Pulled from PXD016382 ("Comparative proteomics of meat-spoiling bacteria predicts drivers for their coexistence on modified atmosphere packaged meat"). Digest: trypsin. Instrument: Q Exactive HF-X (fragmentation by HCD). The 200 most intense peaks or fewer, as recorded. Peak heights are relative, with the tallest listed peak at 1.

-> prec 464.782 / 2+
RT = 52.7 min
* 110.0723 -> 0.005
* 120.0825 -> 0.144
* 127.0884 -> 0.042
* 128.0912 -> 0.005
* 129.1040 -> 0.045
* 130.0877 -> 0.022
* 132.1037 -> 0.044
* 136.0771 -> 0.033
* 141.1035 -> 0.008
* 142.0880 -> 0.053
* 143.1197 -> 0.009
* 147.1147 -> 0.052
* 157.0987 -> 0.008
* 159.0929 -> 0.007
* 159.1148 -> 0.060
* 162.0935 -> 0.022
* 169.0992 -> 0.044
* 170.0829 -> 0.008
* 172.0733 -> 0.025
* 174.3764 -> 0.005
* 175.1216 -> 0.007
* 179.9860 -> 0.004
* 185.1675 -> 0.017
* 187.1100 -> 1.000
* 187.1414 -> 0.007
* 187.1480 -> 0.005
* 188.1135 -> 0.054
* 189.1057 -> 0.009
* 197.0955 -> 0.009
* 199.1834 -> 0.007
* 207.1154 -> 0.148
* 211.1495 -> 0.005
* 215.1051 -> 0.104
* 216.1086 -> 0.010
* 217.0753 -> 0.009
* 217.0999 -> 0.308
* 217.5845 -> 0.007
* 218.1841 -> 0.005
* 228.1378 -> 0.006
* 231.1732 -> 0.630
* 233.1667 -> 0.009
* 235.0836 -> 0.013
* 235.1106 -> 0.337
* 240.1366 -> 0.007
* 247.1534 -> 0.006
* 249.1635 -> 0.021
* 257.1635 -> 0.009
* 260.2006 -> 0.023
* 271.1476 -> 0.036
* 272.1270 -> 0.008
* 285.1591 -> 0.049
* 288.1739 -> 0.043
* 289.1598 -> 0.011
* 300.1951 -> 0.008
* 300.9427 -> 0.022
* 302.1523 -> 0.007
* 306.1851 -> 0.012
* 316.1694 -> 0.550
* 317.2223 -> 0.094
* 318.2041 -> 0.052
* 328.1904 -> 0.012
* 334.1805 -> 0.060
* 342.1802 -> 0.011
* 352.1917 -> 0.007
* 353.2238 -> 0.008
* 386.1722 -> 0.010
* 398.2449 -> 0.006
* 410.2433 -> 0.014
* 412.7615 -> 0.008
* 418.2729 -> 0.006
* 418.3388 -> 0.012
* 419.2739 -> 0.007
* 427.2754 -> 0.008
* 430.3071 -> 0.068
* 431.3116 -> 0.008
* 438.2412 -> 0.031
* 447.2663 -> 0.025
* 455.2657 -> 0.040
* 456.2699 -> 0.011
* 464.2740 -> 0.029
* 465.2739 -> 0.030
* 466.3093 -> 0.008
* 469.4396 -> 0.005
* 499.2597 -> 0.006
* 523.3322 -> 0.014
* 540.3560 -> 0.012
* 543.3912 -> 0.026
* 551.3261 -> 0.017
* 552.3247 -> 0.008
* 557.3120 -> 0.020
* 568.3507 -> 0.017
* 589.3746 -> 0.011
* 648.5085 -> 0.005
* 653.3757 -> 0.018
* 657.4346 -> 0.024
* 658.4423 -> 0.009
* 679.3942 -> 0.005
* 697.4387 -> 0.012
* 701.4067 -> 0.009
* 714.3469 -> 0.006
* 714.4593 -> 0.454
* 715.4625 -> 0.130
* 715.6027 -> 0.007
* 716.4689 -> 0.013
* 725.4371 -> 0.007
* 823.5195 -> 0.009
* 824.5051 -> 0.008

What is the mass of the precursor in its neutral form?
A neutral mass of 927.549 Da follows from (m/z − 1.00728) × 2.

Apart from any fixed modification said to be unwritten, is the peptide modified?
Nope.

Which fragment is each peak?
147.1147 y1, 260.2006 y2, 317.2223 y3, 430.3071 y4, 543.3912 y5, 657.4346 y6, 714.4593 y7, 215.1051 b2, 272.1270 b3, 386.1722 b4, 499.2597 b5, 129.1040 y1-H2O, 130.0877 y1-NH3, 300.1951 y3-NH3, 697.4387 y7-NH3, 197.0955 b2-H2O, 187.1100 a2, 285.1591 internal GNI, 398.2449 internal GNIL, 188.1135 a2 iso1, 216.1086 b2 iso1, 431.3116 y4 iso1, 658.4423 y6 iso1, 715.4625 y7 iso1, 716.4689 y7 iso2

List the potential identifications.
  DVGNILGIK (0.99)

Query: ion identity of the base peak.
m/z 187.1100 = a2; the first 2 residues (DV), charge 1+, minus CO.

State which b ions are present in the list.
b2, b3, b4 and b5.